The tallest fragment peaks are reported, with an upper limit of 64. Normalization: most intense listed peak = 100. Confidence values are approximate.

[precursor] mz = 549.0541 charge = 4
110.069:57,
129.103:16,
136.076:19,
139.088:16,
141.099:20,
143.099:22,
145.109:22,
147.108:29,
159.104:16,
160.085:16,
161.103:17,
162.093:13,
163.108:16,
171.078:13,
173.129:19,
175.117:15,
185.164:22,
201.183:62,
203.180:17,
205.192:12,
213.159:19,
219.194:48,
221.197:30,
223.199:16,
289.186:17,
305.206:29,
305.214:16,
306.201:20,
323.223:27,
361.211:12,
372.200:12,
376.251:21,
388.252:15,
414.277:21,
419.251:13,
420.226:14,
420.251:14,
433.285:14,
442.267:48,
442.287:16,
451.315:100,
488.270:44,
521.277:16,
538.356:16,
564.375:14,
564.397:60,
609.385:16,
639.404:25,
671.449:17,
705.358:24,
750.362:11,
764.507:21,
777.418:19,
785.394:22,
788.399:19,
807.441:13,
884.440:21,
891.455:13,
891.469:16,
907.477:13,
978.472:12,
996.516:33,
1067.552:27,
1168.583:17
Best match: (itraq8)-HPAESTSATNESILK(itraq8) (90%)
Formula: C80[13C]14H157N25[15N]2O32 | Mass error: -1.2 ppm | Order taken from the database: P2-E11, S12-I13
Annotated peaks:
y1+ 451.315
y2+ 564.397
imm(H) 110.069
b1+ 442.267
b7-H2O+ 996.516
b8-H2O+ 1067.552
y4+ 764.507
a1+ 414.277
b9-H2O+ 1168.583
tag ion 305.214
b12-NH3++ 750.362

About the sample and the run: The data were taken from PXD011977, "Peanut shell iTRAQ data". Taxon: Arachis hypogaea. Sample details: run type: fraction series; material: shell; extract: high-pH reversed-phase peptide fraction; itraq channels: mixed treatment conditions. For digestion, trypsin was used. The instrument in this experiment was TripleTOF 5600.